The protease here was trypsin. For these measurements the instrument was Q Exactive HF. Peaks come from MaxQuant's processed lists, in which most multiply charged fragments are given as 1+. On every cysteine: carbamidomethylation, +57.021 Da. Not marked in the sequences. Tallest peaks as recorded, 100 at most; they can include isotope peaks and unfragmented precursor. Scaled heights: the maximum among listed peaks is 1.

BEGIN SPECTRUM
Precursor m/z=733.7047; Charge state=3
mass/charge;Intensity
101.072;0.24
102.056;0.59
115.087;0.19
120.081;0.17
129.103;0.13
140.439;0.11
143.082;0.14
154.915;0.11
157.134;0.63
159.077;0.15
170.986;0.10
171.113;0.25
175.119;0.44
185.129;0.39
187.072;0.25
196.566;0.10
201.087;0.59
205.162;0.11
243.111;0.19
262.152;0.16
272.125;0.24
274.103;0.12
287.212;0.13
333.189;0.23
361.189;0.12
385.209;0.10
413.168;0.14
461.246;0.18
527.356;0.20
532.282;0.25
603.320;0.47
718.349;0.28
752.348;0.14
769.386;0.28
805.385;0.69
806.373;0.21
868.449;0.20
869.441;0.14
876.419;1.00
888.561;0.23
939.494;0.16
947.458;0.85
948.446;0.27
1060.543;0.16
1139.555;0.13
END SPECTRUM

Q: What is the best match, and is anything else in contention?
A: ALNQGDAVVAEALAASDAAQASR
Match probability: 99%

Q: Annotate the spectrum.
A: 101.072 imm Q | 102.056 imm E | 115.087 internal-AA-CO | 143.082 internal-AA | 157.134 a2 | 159.077 internal-AS | 171.113 internal-AV | 175.119 y1 | 185.129 b2 | 187.072 internal-DA | 201.087 internal-AE | 243.111 internal-NQ | 262.152 y2 | 272.125 internal-AEA | 274.103 internal-ASD | 333.189 y3 | 385.209 internal-DAVV | 461.246 y4 | 532.282 y5 | 603.320 y6 | 718.349 y7 | 752.348 b8-NH3 | 769.386 b8 | 805.385 y8 | 868.449 b9 | 876.419 y9 | 939.494 b10 | 947.458 y10 | 1060.543 y11 | 1139.555 b12

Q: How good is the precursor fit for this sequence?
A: Compared with the calculated m/z (733.7049), the error amounts to -0.2 ppm.